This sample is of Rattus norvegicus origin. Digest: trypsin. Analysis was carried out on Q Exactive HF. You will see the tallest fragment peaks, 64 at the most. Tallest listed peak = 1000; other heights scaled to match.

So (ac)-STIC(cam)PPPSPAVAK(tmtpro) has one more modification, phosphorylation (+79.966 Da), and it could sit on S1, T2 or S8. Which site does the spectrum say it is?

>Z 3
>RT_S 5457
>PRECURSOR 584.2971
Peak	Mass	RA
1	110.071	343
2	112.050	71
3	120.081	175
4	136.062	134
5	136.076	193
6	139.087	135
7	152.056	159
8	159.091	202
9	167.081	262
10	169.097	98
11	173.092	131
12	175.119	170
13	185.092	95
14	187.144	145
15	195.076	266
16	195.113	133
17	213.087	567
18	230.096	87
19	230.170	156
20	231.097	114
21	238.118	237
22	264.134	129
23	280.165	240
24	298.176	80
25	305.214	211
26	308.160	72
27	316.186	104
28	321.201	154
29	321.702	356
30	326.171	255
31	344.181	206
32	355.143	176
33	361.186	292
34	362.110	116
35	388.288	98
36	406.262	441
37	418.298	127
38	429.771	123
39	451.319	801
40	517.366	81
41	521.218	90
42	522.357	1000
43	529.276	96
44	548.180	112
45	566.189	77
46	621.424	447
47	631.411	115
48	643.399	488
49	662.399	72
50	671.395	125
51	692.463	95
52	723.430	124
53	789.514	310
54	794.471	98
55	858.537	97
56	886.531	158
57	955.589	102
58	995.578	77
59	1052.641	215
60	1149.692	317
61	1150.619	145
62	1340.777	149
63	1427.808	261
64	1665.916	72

Answer: S8 ((ac)-STIC(cam)PPPS(ph)PAVAK(tmtpro)). The ions b2+ at 231.097, b3+ at 344.181 and y8+ at 1150.619 fit S8 and not T2. Compatible with b2+ at 231.097, b3+ at 344.181 and y8+ at 1150.619: S8. Not compatible: S1.

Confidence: 99%
Fragment matches: 522.357: y2+, 451.319: y1+, 213.087: b2-H2O+, 621.424: y3+, 1149.692: y9-H3PO4+, 789.514: y5+, 326.171: b3-H2O+, 1052.641: y8-H3PO4+, 305.214: whole tag, 344.181: b3+, 355.143: internal-C(cam)PP, 1150.619: y8+, 429.771: y6-H3PO4++, 362.110: internal-PPS(ph), 231.097: b2+, 316.186: a3+, 955.589: y7-H3PO4+, 858.537: y6-H3PO4+, 692.463: y4+